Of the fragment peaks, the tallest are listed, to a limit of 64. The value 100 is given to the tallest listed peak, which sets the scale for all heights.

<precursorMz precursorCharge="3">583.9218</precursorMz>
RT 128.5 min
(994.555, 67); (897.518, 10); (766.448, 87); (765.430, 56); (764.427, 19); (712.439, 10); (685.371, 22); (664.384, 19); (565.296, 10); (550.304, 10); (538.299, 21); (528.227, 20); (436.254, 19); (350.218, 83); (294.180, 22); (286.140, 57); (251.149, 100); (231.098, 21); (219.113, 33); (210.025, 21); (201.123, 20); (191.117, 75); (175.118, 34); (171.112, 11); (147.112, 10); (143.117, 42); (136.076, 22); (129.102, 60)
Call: AFFC(+57.02)NSGAESNEAAFK
Posterior probability: 90%
Mods: carbamidomethylation on C4; Molecular formula: C76H108N20O26S; Calculated mass: 1748.7464 Da; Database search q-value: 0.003; Observed mass: 1748.744 Da
Explained peaks: 147.112 y1; 294.180 y2; 436.254 y4; 565.296 y5; 219.113 b2; 129.102 y1-H2O; 191.117 a2

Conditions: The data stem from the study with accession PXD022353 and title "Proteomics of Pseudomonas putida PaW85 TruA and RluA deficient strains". Species sampled: Pseudomonas putida KT2440. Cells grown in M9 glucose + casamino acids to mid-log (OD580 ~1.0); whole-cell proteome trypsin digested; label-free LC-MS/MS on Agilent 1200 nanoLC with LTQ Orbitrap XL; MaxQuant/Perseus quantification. Conditions of this sample: strain: PaW85 (KT2440 isogenic); material: whole cells; genotype: rluA deletion; medium: M9 glucose + casamino acids; time: mid-log phase. Digested with trypsin. The peptides were measured on LTQ Orbitrap XL.